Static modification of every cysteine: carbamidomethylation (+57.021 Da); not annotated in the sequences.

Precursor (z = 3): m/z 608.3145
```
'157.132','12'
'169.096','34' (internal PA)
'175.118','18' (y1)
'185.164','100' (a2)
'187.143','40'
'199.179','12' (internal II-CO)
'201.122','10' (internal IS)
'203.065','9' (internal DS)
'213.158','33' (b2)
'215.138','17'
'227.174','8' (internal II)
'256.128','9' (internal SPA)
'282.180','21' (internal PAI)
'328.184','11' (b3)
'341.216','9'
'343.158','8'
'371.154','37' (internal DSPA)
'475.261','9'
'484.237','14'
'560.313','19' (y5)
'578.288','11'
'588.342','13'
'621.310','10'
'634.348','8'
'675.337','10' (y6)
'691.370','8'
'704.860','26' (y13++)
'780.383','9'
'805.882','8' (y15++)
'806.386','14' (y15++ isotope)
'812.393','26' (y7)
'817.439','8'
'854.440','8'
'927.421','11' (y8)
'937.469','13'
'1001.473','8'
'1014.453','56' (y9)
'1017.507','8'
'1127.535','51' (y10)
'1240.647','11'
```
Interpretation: LVDSPAIISDHDNAVTR, high
Modifications: none
Precursor mass error: -0.2 ppm
Matched intensity: 70%
Bond coverage: 10 of 16
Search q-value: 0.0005
Measured neutral mass: 1821.922 Da

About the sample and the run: The enzyme used for digestion was trypsin. Instrument: Q Exactive; fragmentation: HCD.